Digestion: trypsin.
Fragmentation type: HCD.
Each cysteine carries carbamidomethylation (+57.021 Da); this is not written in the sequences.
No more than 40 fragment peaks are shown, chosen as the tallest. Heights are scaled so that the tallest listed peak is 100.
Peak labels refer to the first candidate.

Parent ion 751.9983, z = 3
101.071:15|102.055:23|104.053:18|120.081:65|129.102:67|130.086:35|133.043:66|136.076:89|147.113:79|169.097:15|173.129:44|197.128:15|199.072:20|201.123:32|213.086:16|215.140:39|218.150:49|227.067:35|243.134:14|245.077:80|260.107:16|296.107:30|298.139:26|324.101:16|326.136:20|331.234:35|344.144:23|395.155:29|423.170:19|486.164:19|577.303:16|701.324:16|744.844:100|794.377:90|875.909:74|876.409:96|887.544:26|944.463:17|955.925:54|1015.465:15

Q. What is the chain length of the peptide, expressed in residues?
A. It contains 18 residues.

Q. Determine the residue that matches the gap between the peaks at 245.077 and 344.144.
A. The match is valine (V): gap 99.067, residue mass 99.068.

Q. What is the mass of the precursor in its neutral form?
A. With 1.00728 as the proton mass, (m/z − 1.00728) × 3 = 2252.973 Da.

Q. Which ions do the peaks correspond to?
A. y1 +K 147.113; y2 +A 218.150; y3 +I 331.234; y5 +MD 577.303; y11²⁺ 701.324; y12²⁺ +S 744.844; y13²⁺ +V 794.377; y14²⁺ +Y 875.909; y15²⁺ +C 955.925; b2 +ED 245.077; b3 +V 344.144; y1-H2O 129.102; y1-NH3 130.086; y2-NH3 201.123; b2-H2O 227.067; b3-H2O 326.136; b4-H2O 486.164; a1 102.055; int. VC 260.107; int. CY-CO 296.107; int. CY 324.101; int. VCY 423.170; immonium Q 101.071; immonium M 104.053; immonium F 120.081; immonium C(cam) 133.043; immonium Y 136.076; y14²⁺ isotope 876.409

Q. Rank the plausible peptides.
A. EDVCYVSQDFYRDMDIAK (secure, 99%)

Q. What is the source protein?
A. Actin-related protein 6 (ACTR6, Q9GZN1), residues 207 to 224.